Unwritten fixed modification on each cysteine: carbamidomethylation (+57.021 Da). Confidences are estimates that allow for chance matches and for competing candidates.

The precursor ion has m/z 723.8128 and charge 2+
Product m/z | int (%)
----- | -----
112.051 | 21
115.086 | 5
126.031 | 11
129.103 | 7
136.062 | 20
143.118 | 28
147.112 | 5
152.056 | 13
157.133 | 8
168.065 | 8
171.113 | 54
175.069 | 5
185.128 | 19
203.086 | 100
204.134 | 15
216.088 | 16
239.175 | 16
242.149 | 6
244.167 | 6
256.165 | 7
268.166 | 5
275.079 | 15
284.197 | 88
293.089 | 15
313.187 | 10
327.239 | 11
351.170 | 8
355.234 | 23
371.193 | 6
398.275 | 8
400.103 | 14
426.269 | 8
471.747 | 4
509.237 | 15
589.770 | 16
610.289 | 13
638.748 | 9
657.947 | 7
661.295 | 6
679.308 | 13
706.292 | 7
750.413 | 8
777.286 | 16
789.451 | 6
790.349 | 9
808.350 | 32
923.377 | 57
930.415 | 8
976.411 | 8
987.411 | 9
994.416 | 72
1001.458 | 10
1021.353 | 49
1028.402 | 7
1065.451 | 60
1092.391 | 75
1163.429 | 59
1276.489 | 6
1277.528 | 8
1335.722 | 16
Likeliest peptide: GILAADES[+79.9663]TGTM[+15.9949]GK
Confidence: 0.98
PTMs: phosphorylation on S8 and oxidation on M12
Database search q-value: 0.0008
Precursor neutral mass: 1445.611 Da
Peak annotations: 129.103 [y1-H2O] | 143.118 [a2] | 147.112 [y1] | 157.133 [internal-LA-CO] | 171.113 [b2] | 185.128 [internal-LA] | 204.134 [y2] | 256.165 [internal-LAA] | 284.197 [b3] | 327.239 [a4] | 351.170 [y3] | 355.234 [b4] | 371.193 [internal-LAAD] | 398.275 [a5] | 426.269 [b5] | 509.237 [y5] | 589.770 [y12-H3PO4++] | 610.289 [y6] | 679.308 [y7-H3PO4] | 777.286 [y7] | 808.350 [y8-H3PO4] | 923.377 [y9-H3PO4] | 994.416 [y10-H3PO4] | 1021.353 [y9] | 1065.451 [y11-H3PO4] | 1092.391 [y10] | 1163.429 [y11]

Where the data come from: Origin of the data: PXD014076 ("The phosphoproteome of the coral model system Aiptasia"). In terms of species, the sample is from Exaiptasia diaphana. Sample details: material: whole anemones; extract: TiO2 phosphopeptide enrichment after high pH fractionation. Digestion enzyme: trypsin. Peaks come from MaxQuant's processed lists, in which most multiply charged fragments are given as 1+.